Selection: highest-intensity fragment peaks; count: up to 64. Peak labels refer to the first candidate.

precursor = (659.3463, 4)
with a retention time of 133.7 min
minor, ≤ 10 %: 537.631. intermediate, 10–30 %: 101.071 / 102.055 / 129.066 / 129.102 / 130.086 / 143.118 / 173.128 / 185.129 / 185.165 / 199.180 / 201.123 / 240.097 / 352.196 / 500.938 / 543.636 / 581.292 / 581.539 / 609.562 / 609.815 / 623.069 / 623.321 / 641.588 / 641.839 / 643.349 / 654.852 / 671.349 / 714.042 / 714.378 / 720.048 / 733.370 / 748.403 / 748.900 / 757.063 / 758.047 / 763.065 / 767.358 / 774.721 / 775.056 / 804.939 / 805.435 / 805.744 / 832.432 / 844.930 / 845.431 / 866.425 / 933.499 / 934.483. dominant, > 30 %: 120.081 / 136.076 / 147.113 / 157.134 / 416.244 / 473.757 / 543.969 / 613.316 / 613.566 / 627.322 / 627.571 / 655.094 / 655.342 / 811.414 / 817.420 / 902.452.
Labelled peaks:
102.06 E immonium
129.10 y1-H2O
130.09 y1-NH3
136.08 Y immonium
147.11 y1
157.13 a2
185.13 b2
201.12 y2-NH3
416.24 y7++
473.76 y8++
543.64 y14+++
543.97 y14+++ iso1
613.32 y21++++
613.57 y21++++ iso1
641.59 y22++++
641.84 y22++++ iso1
643.35 y17+++
654.85 precursor-H2O++++
655.09 precursor-NH3++++
655.34 precursor-NH3++++ iso1
720.05 y19+++
763.07 y20+++
817.42 y21+++
844.93 b15++
845.43 b15++ iso1
902.45 b16++
Best match: ALYETELADARRALDDTARERAK
ID confidence: highly likely
Lower-ranked matches: none
Error: +1.5 ppm
Cleavages seen: 9 of 22
Source protein: Lamin-B1 (LMNB1, P20700)
Taxon: Homo sapiens
Precursor neutral mass: 2633.356 Da
Order taken from the database: T5-E6, L7-D9, A10-D15, T17-A22

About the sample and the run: The sample originates from Homo sapiens. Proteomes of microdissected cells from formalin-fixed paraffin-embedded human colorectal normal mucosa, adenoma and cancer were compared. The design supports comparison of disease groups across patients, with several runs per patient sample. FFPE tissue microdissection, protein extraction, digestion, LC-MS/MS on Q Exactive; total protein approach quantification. The sample: material: colorectal tissue, microdissected cells (FFPE); clinical group: adenoma. Digestion: trypsin. Peptides were fragmented with HCD.